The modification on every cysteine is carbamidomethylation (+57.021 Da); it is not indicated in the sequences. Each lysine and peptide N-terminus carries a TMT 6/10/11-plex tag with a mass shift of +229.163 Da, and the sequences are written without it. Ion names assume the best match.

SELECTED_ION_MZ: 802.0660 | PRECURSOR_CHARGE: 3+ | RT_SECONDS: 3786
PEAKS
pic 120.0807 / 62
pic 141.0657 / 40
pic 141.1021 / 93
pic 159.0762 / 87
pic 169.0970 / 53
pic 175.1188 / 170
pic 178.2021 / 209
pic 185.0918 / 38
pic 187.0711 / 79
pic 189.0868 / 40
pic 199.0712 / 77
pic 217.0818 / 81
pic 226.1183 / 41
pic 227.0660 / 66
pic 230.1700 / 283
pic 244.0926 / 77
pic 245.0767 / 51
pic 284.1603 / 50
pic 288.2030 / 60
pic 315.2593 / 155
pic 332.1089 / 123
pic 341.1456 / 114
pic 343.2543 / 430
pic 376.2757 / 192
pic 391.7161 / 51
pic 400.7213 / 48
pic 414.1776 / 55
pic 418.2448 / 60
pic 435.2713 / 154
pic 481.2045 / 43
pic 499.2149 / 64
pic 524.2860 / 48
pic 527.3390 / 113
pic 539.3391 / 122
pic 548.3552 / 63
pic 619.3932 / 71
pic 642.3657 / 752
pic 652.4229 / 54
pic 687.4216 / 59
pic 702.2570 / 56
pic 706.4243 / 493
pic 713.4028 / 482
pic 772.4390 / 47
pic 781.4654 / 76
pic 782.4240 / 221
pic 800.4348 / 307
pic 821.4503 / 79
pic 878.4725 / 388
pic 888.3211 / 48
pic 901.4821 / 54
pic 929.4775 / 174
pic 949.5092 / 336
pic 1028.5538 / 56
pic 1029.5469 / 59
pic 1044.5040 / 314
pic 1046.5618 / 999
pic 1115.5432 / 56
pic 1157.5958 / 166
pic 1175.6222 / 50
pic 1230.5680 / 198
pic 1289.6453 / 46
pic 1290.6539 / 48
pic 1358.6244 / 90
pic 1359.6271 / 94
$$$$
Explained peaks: 1046.5618 (y10+), 642.3657 (b4+), 706.4243 (y6+), 713.4028 (b5+), 343.2543 (b1+), 878.4725 (y8+), 949.5092 (y9+), 1044.5040 (b8+), 800.4348 (b6+), 230.1700 (whole tag), 782.4240 (b6-H2O+), 1230.5680 (b10+), 929.4775 (b7+), 175.1188 (y1+), 1157.5958 (y11-NH3+), 315.2593 (a1+), 435.2713 (y3+), 332.1089 (int. SED), 341.1456 (int. DQP), 527.3390 (b3+), 1359.6271 (b11+ 13C), 141.1021 (int. PA-CO), 1358.6244 (b11+), 159.0762 (int. AS), 217.0818 (int. SE), 821.4503 (y7+), 187.0711 (int. DA), 199.0712 (int. SE-H2O), 244.0926 (int. DQ), 619.3932 (y5+), 227.0660 (int. ED-H2O), 499.2149 (int. PAGDSA), 548.3552 (y4+), 120.0807 (imm. F), 288.2030 (y2+), 418.2448 (y3-NH3+), 1115.5432 (b9+), 1028.5538 (y10-H2O+), 901.4821 (a7+), 169.0970 (int. PA), 245.0767 (int. ED), 1290.6539 (y12+ 13C), 772.4390 (a6+), 1289.6453 (y12+), 226.1183 (int. QP), 189.0868 (int. SE-CO), 141.0657 (int. AS-H2O), 185.0918 (int. PS)
Suggested sequence: LPSDASEDADQPAGDSAIFLR (0.99)
PTMs: only the fixed ones | Chemical formula: C100[13C]4H163N26[15N]O38 | Error: +0.2 ppm | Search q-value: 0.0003 | Source protein: Coiled-coil domain-containing protein 22 (Ccdc22, Q9JIG7) | Position in protein: 108-128 | Protein's organism: Mus musculus

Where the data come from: The sample was taken from Mus musculus. Conditions of this sample: run type: fraction series; material: liver; genotype: Hlcs floxed; time: 24 h fasted; tmt mix: eGFP-injected control and iCre-injected Hlcs liver knockout; fraction: 18. The protease here was trypsin. Acquired on Orbitrap Fusion Lumos with HCD.